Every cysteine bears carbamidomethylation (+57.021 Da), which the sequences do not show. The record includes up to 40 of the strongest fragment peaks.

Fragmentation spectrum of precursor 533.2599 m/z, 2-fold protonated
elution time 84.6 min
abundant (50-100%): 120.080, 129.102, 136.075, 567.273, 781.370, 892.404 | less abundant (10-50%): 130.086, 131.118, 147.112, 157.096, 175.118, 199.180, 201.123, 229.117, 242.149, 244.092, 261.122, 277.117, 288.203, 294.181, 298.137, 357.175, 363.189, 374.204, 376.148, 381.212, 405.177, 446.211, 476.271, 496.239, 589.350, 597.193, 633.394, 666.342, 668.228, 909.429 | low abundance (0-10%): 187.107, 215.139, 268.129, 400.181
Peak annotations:
y1: 147.112
y2: 294.181
y3: 381.212
y4: 496.239
y5: 567.273
y6: 666.342
y7: 781.370
y8: 909.429
b1: 157.096
b3: 400.181
y1-NH3: 130.086
y8-NH3: 892.404
y8-H2O++: 446.211
b2-NH3: 268.129
a1: 129.102
internal-QD: 244.092
F immonium: 120.080
Call: (carb)-LQDVADSFK (prob. 0.99)
Precursor mass error: -8.1 ppm
Matched intensity: 62%
Cleavages seen: 8 of 8
Order not shown by the fragments: none

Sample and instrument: The biological source of the sample is Homo sapiens. Enzyme: trypsin. The technique used to fragment the peptides was HCD.